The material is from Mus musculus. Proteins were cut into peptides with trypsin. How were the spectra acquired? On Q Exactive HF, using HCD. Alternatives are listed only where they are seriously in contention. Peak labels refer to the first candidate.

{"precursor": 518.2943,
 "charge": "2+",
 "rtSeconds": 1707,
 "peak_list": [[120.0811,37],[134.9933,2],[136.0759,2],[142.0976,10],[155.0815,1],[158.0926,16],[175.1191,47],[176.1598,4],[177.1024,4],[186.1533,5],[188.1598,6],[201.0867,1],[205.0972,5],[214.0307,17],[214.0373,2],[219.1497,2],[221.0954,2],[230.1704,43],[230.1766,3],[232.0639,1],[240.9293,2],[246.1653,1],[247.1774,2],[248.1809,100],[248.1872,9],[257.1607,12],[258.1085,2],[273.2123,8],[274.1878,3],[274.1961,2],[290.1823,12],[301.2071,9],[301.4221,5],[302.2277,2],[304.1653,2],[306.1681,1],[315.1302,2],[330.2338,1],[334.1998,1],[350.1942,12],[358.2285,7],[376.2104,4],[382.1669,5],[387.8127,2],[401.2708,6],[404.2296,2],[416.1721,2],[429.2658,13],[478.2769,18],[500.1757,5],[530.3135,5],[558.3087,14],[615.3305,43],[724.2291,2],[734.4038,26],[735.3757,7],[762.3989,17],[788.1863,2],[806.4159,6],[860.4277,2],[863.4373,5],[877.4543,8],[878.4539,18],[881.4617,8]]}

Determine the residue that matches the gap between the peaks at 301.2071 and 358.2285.
The spacing comes out at 57.0214. That corresponds to glycine (G), residue mass 57.0215.

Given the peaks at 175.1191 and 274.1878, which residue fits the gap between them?
Taking the difference yields 99.0687, in agreement with valine (V), residue mass 99.0684.

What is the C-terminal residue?
R, that is, arginine.

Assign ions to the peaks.
y1 +R at 175.1191 | y2 +V at 274.1878 | y4 +GF at 478.2769 | y5++ +E at 304.1653 | y7 +GA at 735.3757 | b1 +(tmt)-A at 301.2071 | b2 +G at 358.2285 | b3 +A at 429.2658 | b4 +E at 558.3087 | b5 +G at 615.3305 | b6 +F at 762.3989 | y1-NH3 at 158.0926 | y2-NH3 at 257.1607 | y3-NH3 at 404.2296 | a1 at 273.2123 | a2 at 330.2338 | a3 at 401.2708 | a4 at 530.3135 | a6 at 734.4038 | int GF-CO at 177.1024 | int AE at 201.0867 | int GF at 205.0972 | int GAE at 258.1085 | int GAEG at 315.1302 | Imm-F at 120.0811 | tag ion at 230.1704

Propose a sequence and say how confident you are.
{"(tmt)-AGAEGFVR": "99%"}

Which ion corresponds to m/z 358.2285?
The annotation at m/z 358.2285 is b2, which stands for the first 2 residues (AG), charge 1+.

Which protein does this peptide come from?
Protein HTATIP2 (Htatip2, Q9Z2G9), residues 99 to 106.